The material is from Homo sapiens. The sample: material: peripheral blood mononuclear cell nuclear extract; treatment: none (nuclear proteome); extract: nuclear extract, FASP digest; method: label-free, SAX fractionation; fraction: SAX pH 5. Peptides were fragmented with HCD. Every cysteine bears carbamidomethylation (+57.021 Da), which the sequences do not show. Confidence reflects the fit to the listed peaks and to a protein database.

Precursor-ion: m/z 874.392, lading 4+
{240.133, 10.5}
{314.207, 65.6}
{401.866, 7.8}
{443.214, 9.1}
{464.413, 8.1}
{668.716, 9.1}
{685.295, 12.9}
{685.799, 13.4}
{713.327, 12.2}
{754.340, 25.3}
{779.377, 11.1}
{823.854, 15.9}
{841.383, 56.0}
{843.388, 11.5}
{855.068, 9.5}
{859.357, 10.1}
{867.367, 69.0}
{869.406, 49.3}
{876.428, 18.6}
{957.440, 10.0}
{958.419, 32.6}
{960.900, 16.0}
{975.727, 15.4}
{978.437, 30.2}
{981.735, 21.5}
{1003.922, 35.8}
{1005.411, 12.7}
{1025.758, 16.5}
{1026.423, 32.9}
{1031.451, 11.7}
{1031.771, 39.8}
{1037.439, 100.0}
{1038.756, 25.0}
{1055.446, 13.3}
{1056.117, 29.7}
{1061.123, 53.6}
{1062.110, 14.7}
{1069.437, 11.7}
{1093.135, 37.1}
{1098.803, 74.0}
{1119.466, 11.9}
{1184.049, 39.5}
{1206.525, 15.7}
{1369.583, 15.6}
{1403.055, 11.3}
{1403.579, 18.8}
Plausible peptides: {"TVIAPAHHSENTTESWSNYYNNHSSSNSFGR": "90%"}
Modified residues: none; From protein: RNA-binding protein 27 (RBM27, Q9P2N5); Protein's organism: Homo sapiens; Observed mass: 3493.539 Da; Residues whose order the peaks leave open: T1-V2, P5-H7, H8-E14, S15-W16, N18-Y19, S25-R31
Ion assignments: [(240.133, "internal APA"), (314.207, "b3"), (443.214, "internal PAHH"), (685.295, "y12^2"), (685.799, "y12^2 13C"), (754.340, "y7"), (779.377, "b15-H2O^2"), (823.854, "y14^2"), (841.383, "y8"), (867.367, "y15^2"), (978.437, "y9"), (1003.922, "y17^2"), (1037.439, "y27^3"), (1061.123, "y28^3"), (1098.803, "y29^3"), (1206.525, "y11"), (1369.583, "y12"), (1403.055, "y24^2")]